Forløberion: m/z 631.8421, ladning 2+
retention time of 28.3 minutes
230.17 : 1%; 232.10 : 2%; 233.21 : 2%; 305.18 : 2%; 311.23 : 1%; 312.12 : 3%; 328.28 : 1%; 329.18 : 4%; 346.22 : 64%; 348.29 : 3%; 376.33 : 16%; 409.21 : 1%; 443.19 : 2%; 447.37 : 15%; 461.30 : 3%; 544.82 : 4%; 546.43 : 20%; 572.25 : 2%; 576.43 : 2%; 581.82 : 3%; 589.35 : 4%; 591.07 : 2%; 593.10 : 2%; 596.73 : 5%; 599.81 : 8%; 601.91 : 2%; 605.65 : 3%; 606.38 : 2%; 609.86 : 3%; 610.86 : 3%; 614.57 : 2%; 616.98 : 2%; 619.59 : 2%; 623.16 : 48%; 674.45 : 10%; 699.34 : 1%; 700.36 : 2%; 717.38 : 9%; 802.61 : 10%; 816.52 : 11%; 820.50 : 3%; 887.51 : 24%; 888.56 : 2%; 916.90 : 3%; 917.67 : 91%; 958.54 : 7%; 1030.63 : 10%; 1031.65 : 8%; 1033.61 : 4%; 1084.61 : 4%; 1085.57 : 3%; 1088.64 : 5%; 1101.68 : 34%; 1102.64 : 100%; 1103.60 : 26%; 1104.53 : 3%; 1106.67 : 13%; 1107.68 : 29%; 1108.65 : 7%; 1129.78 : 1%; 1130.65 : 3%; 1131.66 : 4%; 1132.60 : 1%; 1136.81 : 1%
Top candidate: [TMTpro]-AAVQQDNGR (0.99)
PTMs: a TMTpro tag on the N-terminus | Calculated mass: 1261.6700 Da | Explained intensity: 52% | Precursor neutral mass: 1261.670 Da | Termini: one end was not made by the enzyme | Stretches of unproven order: none
Peak assignments:
ion	m/z
y(2)	232.10
y(3)-NH3	329.18
y(3)	346.22
a(1)	348.29
b(1)	376.33
b(2)	447.37
y(4)	461.30
b(3)	546.43
y(5)	589.35
prec-H2O²⁺	623.16
b(4)	674.45
y(6)	717.38
b(5)	802.61
y(7)	816.52
y(8)	887.51
y(8) M+1	888.56
b(6)	917.67
b(7)	1031.65
b(8)	1088.64

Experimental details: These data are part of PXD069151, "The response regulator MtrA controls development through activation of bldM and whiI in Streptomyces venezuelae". The specimen is from Streptomyces venezuelae. Sample details: strain: NRRL B-65442; material: mycelium from agar colonies; time: 5 days; mixed channels: wild type and mtrA deletion, each on MYM agar and R2YE agar; genome: NZ_CP018074.1. The peptides come from proteins digested with trypsin. Tandem mass spectra were obtained on Orbitrap Eclipse by means of CID fragmentation. Fragments were measured at unit resolution, so match them within 0.5 m/z.